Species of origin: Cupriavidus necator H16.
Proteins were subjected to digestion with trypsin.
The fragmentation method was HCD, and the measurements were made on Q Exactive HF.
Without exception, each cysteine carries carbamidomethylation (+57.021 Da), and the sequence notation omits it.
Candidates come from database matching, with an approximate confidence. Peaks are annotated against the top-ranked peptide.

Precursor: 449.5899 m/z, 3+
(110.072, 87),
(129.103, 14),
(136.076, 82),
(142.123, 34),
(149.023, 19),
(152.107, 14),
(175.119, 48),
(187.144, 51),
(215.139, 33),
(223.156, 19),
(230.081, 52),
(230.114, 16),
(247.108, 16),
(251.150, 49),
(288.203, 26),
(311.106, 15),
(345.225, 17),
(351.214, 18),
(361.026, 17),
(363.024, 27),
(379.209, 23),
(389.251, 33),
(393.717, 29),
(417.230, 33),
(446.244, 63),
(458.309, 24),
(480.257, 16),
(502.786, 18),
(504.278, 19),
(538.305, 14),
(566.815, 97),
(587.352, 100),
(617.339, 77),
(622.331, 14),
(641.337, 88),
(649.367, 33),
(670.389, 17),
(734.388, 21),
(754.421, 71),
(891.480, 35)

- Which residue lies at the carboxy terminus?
  Arginine, written R.

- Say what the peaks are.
  y(1) at 175.12 | y(3) at 389.25 | y(4) at 504.28 | y(5) at 641.34 | y(6) at 754.42 | y(7) at 891.48 | y(7)++ at 446.24 | y(8)++ at 502.79 | y(9)++ at 538.31 | y(10)++ at 566.82 | y(11)++ at 617.34 | b(2) at 215.14 | a(2) at 187.14 | int(LH-CO) at 223.16 | int(TGA) at 230.11 | int(LH) at 251.15 | int(GALH) at 379.21 | H immonium at 110.07

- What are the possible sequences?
  LTGALHIHDLTR (almost certain)
Likely interfering peptide: YM(ox)ELAVR (2+), giving b(2) at 311.11 | y(3) at 345.23 | y(4) at 458.31 | y(5) at 587.35 | y(6) at 734.39